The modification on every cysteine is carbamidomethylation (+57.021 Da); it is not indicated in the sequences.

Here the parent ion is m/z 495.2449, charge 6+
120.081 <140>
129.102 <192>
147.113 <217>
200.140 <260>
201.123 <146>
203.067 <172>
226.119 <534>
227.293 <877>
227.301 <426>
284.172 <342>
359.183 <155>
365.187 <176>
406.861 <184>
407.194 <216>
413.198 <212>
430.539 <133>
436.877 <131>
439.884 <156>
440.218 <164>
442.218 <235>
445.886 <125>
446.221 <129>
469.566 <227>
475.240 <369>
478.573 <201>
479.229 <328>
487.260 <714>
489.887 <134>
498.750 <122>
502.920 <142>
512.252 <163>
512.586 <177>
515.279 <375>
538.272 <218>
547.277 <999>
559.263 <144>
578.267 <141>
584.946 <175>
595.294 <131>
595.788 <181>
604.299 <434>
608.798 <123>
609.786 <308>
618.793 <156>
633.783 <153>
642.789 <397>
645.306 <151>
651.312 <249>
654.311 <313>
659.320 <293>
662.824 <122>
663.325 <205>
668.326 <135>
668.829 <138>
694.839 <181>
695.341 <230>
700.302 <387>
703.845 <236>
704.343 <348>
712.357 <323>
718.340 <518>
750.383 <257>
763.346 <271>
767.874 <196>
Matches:
1. VPGNFHVSTHSATAQPQNPDM(ox)THVIHK, probability 0.90
Modified residues: oxidation on M21 | Calculated mass: 2965.4253 Da | Bond coverage: 8 of 26 | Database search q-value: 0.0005 | Protein match: Endoplasmic reticulum-Golgi intermediate compartment protein 1 (ERGIC1, Q969X5) | Position in protein: 126-152 | Protein's organism: Homo sapiens | Order taken from the database: V1-T13, P16-Q17, D20-I25
Fragment ions: 120.081: immonium F | 129.102: y1-H2O | 147.113: y1 | 284.172: y2 | 365.187: y9+++ | 445.886: b13+++ | 446.221: b13+++ M+1 | 469.566: b14+++ | 498.750: y8++ | 512.252: b15+++ | 512.586: b15+++ M+1 | 515.279: y9-CH4SO++ | 538.272: y9-H2O++ | 547.277: y9++ | 595.294: y10-H2O++ | 595.788: y10-NH3++ | 604.299: y10++ | 608.798: b12-H2O++ | 659.320: b13-H2O++ | 668.326: b13++ | 668.829: b13++ M+1 | 694.839: b14-H2O++ | 695.341: b14-H2O++ M+1 | 703.845: b14++ | 704.343: b14++ M+1 | 767.874: b15++

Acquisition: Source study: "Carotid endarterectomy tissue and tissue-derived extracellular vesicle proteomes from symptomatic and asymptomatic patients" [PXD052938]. Sample from Homo sapiens. Proteins were subjected to digestion with trypsin. Run on Orbitrap Exploris 480, fragmented with HCD.